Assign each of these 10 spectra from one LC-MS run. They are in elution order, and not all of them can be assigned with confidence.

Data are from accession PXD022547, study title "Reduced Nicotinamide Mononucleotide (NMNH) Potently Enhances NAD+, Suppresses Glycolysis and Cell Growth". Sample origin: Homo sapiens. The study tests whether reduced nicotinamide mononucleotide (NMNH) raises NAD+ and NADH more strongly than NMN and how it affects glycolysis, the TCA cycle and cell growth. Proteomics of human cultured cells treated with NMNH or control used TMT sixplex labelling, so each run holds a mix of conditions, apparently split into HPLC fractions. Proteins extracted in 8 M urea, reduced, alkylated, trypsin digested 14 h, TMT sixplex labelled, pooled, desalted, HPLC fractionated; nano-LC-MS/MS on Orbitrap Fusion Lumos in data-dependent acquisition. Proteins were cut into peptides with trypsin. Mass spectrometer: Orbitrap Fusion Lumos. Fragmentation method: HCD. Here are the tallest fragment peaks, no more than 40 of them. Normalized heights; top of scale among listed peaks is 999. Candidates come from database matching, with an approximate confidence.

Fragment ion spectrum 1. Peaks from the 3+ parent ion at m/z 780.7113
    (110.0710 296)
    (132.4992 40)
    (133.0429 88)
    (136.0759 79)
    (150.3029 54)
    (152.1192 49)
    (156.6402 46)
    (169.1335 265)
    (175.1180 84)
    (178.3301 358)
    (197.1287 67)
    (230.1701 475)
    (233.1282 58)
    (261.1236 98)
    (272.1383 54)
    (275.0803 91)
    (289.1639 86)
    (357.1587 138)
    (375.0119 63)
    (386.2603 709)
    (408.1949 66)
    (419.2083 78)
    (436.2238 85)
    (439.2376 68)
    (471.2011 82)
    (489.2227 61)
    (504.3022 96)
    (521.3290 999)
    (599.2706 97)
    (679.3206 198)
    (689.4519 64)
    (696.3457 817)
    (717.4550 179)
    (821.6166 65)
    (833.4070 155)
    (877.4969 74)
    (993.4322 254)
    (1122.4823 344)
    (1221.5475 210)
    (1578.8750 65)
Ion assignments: {"y(1) +R": 175.12, "y(2) +N": 289.16, "y(3) +F": 436.22, "y(5) +PY": 696.35, "y(6) +H": 833.41, "y(7) +C[Carbamidomethyl]": 993.43, "y(8) +E": 1122.48, "y(9) +V": 1221.55, "b(2) +YK[TMT6plex]": 521.33, "b(4) +PV": 717.46, "b(5) +C[Carbamidomethyl]": 877.50, "b(5) 2+": 439.24, "y(2)-NH3": 272.14, "y(3)-NH3": 419.21, "y(5)-NH3": 679.32, "b(2)-NH3": 504.30, "a(4)": 689.45, "int(PV-CO)": 169.13, "int(PV)": 197.13, "int(PY-CO)": 233.13, "int(PY)": 261.12, "int(C[Carbamidomethyl]N)": 275.08, "int(PVC[Carbamidomethyl])": 357.16, "int(PYF)": 408.19, "int(PVC[Carbamidomethyl]N)": 471.20, "immonium H": 110.07, "immonium C(cam)": 133.04, "immonium Y": 136.08, "whole tag": 230.17}
Putative peptide: YK[TMT6plex]PVC[Carbamidomethyl]NQVEC[Carbamidomethyl]HPYFNR [99%]
Modified residues: a TMT 6/10/11-plex tag on K2, carbamidomethylation on C5 and carbamidomethylation on C10; Molecular formula: C101[13C]4H155N28[15N]O28S2; Precursor error: -0.9 ppm; Bond coverage: 11 of 15; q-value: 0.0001; Residues whose order the peaks leave open: Y1-K2, P3-V4, N6-Q7, P12-Y13

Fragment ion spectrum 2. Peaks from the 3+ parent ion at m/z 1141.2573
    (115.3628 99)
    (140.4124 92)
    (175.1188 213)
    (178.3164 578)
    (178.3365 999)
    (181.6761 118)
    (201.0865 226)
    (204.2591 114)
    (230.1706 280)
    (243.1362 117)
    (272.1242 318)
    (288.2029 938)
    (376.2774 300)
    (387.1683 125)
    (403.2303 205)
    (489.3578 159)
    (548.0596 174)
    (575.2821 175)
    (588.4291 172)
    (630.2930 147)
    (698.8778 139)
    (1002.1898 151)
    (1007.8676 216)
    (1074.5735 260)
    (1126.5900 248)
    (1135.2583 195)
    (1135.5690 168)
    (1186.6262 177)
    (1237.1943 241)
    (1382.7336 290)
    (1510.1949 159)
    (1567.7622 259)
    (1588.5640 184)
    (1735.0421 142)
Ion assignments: {"y(1) +R": 175.12, "y(2) +L": 288.20, "y(3) +D": 403.23, "y(5) +GD": 575.28, "y(11) 2+": 698.88, "y(18) 2+": 1237.19, "y(20) 2+ +YQ": 1382.73, "b(2) +AE": 201.09, "b(3) +A": 272.12, "precursor-H2O 3+": 1135.26, "precursor-NH3 3+": 1135.57, "int(EAW)": 387.17, "whole tag": 230.17}
Putative peptide: AEAEAWYQTK[TMT6plex]FETLQAQAGK[TMT6plex]HGDDLR [90%]
Modified residues: a TMT 6/10/11-plex tag on K10 and a TMT 6/10/11-plex tag on K20; Molecular formula: C146[13C]8H235N39[15N]2O47; Precursor error: +1.0 ppm; Bond coverage: 9 of 25; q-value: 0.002; Residues whose order the peaks leave open: A1-E2, E4-W6, Y7-Q8, T9-Q15, A16-H21, G22-D23

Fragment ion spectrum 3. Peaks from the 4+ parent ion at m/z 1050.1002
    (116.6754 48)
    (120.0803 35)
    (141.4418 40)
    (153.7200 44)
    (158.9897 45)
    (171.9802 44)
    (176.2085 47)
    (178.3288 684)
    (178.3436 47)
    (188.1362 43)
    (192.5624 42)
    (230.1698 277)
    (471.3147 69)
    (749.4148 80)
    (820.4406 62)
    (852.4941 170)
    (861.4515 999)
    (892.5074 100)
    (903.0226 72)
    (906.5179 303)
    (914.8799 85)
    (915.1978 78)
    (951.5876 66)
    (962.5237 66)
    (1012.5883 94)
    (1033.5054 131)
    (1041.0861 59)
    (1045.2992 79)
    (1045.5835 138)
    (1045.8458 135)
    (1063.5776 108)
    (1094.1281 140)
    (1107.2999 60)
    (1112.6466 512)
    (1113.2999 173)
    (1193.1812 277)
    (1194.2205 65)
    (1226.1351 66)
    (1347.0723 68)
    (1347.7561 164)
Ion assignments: {"y(5)": 749.41, "y(6) +A": 820.44, "y(8) +AA": 962.52, "y(9) +T": 1063.58, "y(13) 2+": 852.49, "y(14) 2+ +T": 903.02, "y(18) 2+": 1094.13, "y(20) 2+ +PT": 1193.18, "y(21) 3+ +K[TMT6plex]": 914.88, "y(27) 3+": 1112.65, "b(3) +[TMT6plex]-GIA": 471.31, "b(7)": 861.45, "b(14) 2+": 906.52, "precursor-NH3 4+": 1045.58, "whole tag": 230.17}
Putative peptide: [TMT6plex]-GIASTSDPPTANIK[TMT6plex]PTPVVSTPSK[TMT6plex]VTAAAMAGNK[TMT6plex] isolated at M+1 [90%]
Modified residues: a TMT 6/10/11-plex tag on the N-terminus, a TMT 6/10/11-plex tag on K14, a TMT 6/10/11-plex tag on K24 and a TMT 6/10/11-plex tag on K34; Molecular formula: C173[13C]16H319N43[15N]4O56S; Bond coverage: 11 of 33; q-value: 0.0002; Residues whose order the peaks leave open: G1-A3, S4-D7, P8-I13, P15-T16, P17-S20, P22-V25, M30-K34

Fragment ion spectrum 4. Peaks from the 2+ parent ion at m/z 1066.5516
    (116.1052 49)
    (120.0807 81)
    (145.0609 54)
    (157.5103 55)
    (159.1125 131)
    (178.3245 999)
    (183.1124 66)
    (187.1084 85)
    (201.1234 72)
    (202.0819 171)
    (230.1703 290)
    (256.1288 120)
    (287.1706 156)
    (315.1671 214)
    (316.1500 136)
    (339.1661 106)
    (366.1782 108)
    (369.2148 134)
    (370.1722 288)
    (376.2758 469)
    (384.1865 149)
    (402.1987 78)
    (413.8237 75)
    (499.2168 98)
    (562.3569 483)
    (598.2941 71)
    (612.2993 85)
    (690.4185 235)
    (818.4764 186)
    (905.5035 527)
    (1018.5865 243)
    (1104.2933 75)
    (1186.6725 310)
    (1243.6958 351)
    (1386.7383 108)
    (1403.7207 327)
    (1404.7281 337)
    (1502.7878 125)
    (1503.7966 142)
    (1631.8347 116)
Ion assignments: {"y(1) +K[TMT6plex]": 376.28, "y(2) +W": 562.36, "y(3) +Q": 690.42, "y(4) +Q": 818.48, "y(5) +S": 905.50, "y(6) +L": 1018.59, "y(8) +PA": 1186.67, "y(9) +G": 1243.70, "y(10) +C[Carbamidomethyl]": 1403.72, "y(11) +V": 1502.79, "y(12) +E": 1631.83, "b(2) +SG": 145.06, "b(3) +G": 202.08, "b(4) +L": 315.17, "b(5) +S": 402.20, "b(5)-H2O": 384.19, "b(7)-H2O": 612.30, "a(4)": 287.17, "int(SV-CO)": 159.11, "int(LS-H2O)": 183.11, "int(SV)": 187.11, "int(LS)": 201.12, "int(SVE)": 316.15, "int(PALS)": 369.21, "whole tag": 230.17, "y(10) isotope": 1404.73, "y(11) isotope": 1503.80}
Putative peptide: SGGLSVEVC[Carbamidomethyl]GPALSQQWK[TMT6plex] [99%]
Modified residues: carbamidomethylation on C9 and a TMT 6/10/11-plex tag on K18; Molecular formula: C90[13C]4H151N24[15N]O29S; Precursor error: -2.3 ppm; Bond coverage: 15 of 17; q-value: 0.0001; Residues whose order the peaks leave open: S1-G2, P11-A12

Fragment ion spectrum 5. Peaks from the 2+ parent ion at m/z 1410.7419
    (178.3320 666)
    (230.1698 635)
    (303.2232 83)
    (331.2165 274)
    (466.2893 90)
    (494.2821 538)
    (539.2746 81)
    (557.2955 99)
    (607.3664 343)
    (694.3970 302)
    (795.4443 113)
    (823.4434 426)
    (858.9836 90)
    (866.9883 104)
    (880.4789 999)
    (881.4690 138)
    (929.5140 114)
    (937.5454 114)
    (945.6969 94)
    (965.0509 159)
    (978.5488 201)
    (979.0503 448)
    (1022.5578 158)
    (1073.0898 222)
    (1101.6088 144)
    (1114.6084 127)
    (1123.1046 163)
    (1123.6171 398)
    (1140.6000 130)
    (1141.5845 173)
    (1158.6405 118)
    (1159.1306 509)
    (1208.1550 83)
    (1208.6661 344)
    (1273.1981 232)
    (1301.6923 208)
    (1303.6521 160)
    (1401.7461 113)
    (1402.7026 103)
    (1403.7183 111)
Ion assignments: {"b(1) +[TMT6plex]-T": 331.22, "b(2) +Y": 494.28, "b(3) +L": 607.37, "b(4) +S": 694.40, "b(5) +E": 823.44, "b(6) +G": 880.48, "b(8) +PY": 1140.60, "b(9) +Y": 1303.65, "b(10) +V": 1402.70, "b(13) 2+ +K[TMT6plex]PV": 978.55, "b(16) 2+ +STT": 1123.10, "b(17) 2+ +A": 1158.64, "b(18) 2+ +V": 1208.16, "b(16)-NH3 2+": 1114.61, "a(1)": 303.22, "a(2)": 466.29, "a(5)": 795.44, "precursor-NH3 2+": 1401.75, "int(PVSTTA)": 557.30, "whole tag": 230.17, "b(13) 2+ isotope": 979.05, "b(18) 2+ isotope": 1208.67}
Putative peptide: [TMT6plex]-TYLSEGPYYVK[TMT6plex]PVSTTAVEGAE isolated at M+1 [99%]
Modified residues: a TMT 6/10/11-plex tag on the N-terminus and a TMT 6/10/11-plex tag on K11; Molecular formula: C123[13C]8H201N25[15N]2O41; Bond coverage: 13 of 21; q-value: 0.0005; Residues whose order the peaks leave open: P7-Y8, K11-V13, S14-T16, E19-E22

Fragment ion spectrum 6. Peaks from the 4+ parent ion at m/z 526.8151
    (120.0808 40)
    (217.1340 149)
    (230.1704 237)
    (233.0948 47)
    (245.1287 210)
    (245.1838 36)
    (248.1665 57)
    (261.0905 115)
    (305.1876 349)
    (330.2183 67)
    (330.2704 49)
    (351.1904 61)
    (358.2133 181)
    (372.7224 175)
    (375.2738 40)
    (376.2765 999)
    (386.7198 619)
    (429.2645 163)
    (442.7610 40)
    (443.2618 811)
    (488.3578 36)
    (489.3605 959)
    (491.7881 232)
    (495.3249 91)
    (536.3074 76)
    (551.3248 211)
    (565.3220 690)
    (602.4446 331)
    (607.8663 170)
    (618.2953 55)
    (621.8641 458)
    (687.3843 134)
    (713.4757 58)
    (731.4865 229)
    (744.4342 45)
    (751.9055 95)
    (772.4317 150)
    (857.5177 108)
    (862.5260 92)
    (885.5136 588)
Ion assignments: {"y(1) +K[TMT6plex]": 376.28, "y(2) +L": 489.36, "y(2) 2+": 245.18, "y(3) +L": 602.44, "y(4) +E": 731.49, "y(5) +M": 862.53, "b(2) +[TMT6plex]-KH": 495.32, "b(2) 2+": 248.17, "b(3) 2+ +N": 305.19, "b(4) +Y": 772.43, "b(4) 2+": 386.72, "b(5) +L": 885.51, "b(5) 2+": 443.26, "b(6) 2+ +P": 491.79, "b(7) 2+ +F": 565.32, "b(8) 2+ +I": 621.86, "b(9) 2+ +M": 687.38, "b(10) 2+ +E": 751.91, "y(4)-H2O": 713.48, "a(1)": 330.27, "a(4)": 744.43, "a(5)": 857.52, "int(PF-CO)": 217.13, "int(ME-CO)": 233.09, "int(PF)": 245.13, "int(ME)": 261.09, "int(LPF)": 358.21, "int(PFIME)": 618.30, "immonium F": 120.08, "whole tag": 230.17}
Putative peptide: [TMT6plex]-KHNYLPFIMELLK[TMT6plex] [75%]; K[TMT6plex]HNYLPFIMELLK[TMT6plex] [25%]
Positional isomers that this scan does not fully resolve.

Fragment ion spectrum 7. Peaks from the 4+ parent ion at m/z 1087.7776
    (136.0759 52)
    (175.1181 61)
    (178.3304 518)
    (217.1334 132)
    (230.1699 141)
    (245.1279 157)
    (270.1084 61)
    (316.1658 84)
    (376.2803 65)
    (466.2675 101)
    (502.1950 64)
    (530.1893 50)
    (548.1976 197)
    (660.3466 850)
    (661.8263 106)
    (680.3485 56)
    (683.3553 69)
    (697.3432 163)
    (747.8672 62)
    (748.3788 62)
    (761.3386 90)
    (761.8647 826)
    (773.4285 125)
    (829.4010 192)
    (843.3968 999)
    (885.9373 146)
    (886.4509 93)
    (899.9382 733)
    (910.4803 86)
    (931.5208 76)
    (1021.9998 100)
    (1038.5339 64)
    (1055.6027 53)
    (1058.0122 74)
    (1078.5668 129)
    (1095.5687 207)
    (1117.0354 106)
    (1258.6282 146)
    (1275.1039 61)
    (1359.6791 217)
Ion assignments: {"y(1) +R": 175.12, "y(6)": 660.35, "y(7) +I": 773.43, "y(8) +H": 910.48, "y(10) +GA": 1038.53, "y(11) +G": 1095.57, "y(12) +Y": 1258.63, "y(13) +T": 1359.68, "y(13) 2+": 680.35, "y(21) 2+": 1117.04, "b(4)": 931.52, "b(4) 2+": 466.27, "b(8) 2+": 661.83, "b(9) 2+ +A": 697.34, "b(10) 2+ +E": 761.86, "b(11) 2+ +Y": 843.40, "b(12) 2+ +I": 899.94, "b(14) 2+ +PF": 1022.00, "y(4)-NH3 2+": 245.13, "int(PGD)": 270.11, "int(PFA)": 316.17, "int(PGDYD)": 548.20, "immonium Y": 136.08, "whole tag": 230.17}
Putative peptide: [TMT6plex]-DNK[TMT6plex]DGSC[Carbamidomethyl]SAEYIPFAPGDYDVNITYGGAHIPGSPFR isolated at M+2 [90%]
Modified residues: a TMT 6/10/11-plex tag on the N-terminus, a TMT 6/10/11-plex tag on K3 and carbamidomethylation on C7; Molecular formula: C188[13C]8H287N47[15N]2O61S; Bond coverage: 16 of 35; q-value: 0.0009; Residues whose order the peaks leave open: D1-D4, G5-S8, P13-F14, P16-I23, G27-A28, P31-F35

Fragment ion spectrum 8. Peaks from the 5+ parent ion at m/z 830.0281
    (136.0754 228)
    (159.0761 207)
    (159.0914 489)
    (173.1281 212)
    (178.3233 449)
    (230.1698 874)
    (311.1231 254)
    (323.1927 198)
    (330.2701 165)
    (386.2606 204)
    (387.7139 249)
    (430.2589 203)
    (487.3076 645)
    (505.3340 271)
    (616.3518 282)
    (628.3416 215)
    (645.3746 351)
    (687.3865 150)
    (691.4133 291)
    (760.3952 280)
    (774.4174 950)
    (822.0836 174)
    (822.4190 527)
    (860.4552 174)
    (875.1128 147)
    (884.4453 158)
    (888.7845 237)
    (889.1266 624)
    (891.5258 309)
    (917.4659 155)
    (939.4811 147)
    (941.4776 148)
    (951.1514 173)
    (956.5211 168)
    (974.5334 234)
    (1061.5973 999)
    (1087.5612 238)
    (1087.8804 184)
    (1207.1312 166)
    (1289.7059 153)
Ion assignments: {"y(2) +YE": 311.12, "b(2) +SA": 159.08, "b(4) +EK[TMT6plex]": 645.37, "b(4) 2+": 323.19, "b(5) +E": 774.42, "b(5) 2+": 387.71, "b(7) +IS": 974.53, "b(7)-H2O": 956.52, "int(EK[TMT6plex]E)": 616.35, "int(AEK[TMT6plex]E)": 687.39, "int(WFK[TMT6plex])": 691.41, "immonium Y": 136.08, "immonium W": 159.09, "whole tag": 230.17}
Putative peptide: SAEK[TMT6plex]EISLWFK[TMT6plex]PEELVDYK[TMT6plex]SC[Carbamidomethyl]AHDWVYE [60%]; something unlisted [40%]

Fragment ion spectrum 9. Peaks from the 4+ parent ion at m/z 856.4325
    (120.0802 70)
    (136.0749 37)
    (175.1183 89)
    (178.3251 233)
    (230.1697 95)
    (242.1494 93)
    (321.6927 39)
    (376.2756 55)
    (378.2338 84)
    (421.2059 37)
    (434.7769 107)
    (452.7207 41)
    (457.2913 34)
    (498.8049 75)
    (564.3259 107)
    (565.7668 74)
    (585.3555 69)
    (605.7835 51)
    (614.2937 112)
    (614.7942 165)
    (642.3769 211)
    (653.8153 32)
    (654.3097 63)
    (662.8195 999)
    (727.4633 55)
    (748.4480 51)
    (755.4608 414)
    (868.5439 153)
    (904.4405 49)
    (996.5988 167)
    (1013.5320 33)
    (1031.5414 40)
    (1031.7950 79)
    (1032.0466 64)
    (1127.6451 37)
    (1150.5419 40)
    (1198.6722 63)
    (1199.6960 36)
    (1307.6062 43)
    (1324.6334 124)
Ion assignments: {"y(1) +R": 175.12, "y(7) 2+": 452.72, "y(9) 2+ +PE": 565.77, "y(10) 2+ +P": 614.29, "y(11) +P": 1324.63, "y(11) 2+": 662.82, "b(2) +[TMT6plex]-NL": 457.29, "b(3) +Q": 585.36, "b(4) +G": 642.38, "b(5) +L": 755.46, "b(6) +L": 868.54, "b(7) +Q": 996.60, "b(8) +M": 1127.65, "b(9) +A": 1198.67, "y(10)-NH3 2+": 605.78, "y(11)-NH3": 1307.61, "y(11)-H2O 2+": 653.82, "y(11)-NH3 2+": 654.31, "a(5)": 727.46, "int(LQ)": 242.15, "int(PPPE)": 421.21, "whole tag": 230.17, "y(10) 2+ isotope": 614.79}
Putative peptide: [TMT6plex]-NLQGLLQMAITAGSEEPDPPPEPMSEERR isolated at M+1 [90%]
Modified residues: a TMT 6/10/11-plex tag on the N-terminus; Molecular formula: C142[13C]4H238N39[15N]O50S2; Bond coverage: 13 of 28; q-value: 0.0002; Residues whose order the peaks leave open: N1-L2, I10-D18, P21-E22, P23-R28

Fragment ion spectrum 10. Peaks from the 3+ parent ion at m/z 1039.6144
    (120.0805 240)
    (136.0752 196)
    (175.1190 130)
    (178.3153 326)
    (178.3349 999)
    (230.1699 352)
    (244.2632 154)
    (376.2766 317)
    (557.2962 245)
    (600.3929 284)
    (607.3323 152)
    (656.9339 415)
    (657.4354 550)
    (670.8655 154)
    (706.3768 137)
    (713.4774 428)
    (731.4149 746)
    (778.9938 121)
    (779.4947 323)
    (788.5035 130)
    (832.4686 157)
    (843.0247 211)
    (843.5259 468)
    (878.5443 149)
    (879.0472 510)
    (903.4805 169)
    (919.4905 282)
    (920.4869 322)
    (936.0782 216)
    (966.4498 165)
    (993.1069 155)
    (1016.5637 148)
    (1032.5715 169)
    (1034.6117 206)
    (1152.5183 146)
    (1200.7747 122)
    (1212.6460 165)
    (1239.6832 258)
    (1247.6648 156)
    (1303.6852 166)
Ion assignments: {"y(1) +K[TMT6plex]": 376.28, "y(4) +PEE": 731.41, "y(5) +T": 832.47, "y(6) +S": 919.49, "y(7) +L": 1032.57, "y(9) +NT": 1247.66, "b(7) 2+": 600.39, "b(8) 2+ +L": 656.93, "b(9) 2+ +L": 713.48, "b(10) 2+ +M": 778.99, "b(11) 2+ +Q": 843.02, "b(12) 2+ +A": 878.54, "whole tag": 230.17, "b(8) 2+ isotope": 657.44, "b(10) 2+ isotope": 779.49, "b(11) 2+ isotope": 843.53, "b(12) 2+ isotope": 879.05, "y(6) isotope": 920.49}
Putative peptide: [TMT6plex]-TLGK[TMT6plex]EVLLLMQALNTLSTPEEK[TMT6plex] isolated at M+1 [99%]
Modified residues: a TMT 6/10/11-plex tag on the N-terminus, a TMT 6/10/11-plex tag on K4 and a TMT 6/10/11-plex tag on K22; Molecular formula: C131[13C]12H246N29[15N]3O41S; Bond coverage: 12 of 21; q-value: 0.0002; Residues whose order the peaks leave open: T1-L7, N14-T15, P19-E21